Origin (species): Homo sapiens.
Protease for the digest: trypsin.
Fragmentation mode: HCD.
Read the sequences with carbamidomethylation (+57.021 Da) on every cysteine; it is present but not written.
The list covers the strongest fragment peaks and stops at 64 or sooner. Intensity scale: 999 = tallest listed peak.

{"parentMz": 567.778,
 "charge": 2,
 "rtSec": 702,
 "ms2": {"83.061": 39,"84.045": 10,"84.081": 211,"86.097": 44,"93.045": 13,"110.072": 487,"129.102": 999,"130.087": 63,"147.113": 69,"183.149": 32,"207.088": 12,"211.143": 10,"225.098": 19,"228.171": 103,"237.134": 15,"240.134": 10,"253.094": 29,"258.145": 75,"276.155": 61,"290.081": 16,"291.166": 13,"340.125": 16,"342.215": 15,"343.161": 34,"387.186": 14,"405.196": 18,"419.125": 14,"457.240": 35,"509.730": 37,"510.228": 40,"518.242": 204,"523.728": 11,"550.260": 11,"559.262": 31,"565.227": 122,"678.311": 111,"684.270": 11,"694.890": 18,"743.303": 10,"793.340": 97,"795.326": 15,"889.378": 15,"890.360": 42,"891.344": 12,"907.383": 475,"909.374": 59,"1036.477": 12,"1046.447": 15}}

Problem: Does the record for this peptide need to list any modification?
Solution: No, none.

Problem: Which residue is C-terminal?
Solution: Lysine, i.e. K.

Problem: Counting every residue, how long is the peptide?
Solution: It has 9 residues.

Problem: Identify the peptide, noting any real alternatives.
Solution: VKNDICEEK 99%

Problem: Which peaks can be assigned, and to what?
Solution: 147.113 = y1, 276.155 = y2, 405.196 = y3, 565.227 = y4, 678.311 = y5, 793.340 = y6, 907.383 = y7, 518.242 = y8²⁺, 228.171 = b2, 342.215 = b3, 457.240 = b4, 129.102 = y1-H2O, 130.087 = y1-NH3, 258.145 = y2-H2O, 387.186 = y3-H2O, 889.378 = y7-H2O, 890.360 = y7-NH3, 509.730 = y8-NH3²⁺, 211.143 = b2-NH3, 559.262 = precursor-NH3²⁺, 290.081 = internal CE, 343.161 = internal NDI, 419.125 = internal CEE, 84.045 = imm E-H2O, 84.081 = imm K-NH3, 86.097 = imm L/I, 510.228 = y8-NH3²⁺ M+1

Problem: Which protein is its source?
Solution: Zinc finger protein 609 (ZNF609, O15014), residues 939 to 947.

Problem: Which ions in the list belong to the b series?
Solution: b2, b3 and b4.

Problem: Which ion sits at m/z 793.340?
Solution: Identity of m/z 793.340: y6 - the last 6 residues (DICEEK), charge 1+.

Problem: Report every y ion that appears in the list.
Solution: y1, y2, y3, y4, y5, y6, y7 and y8.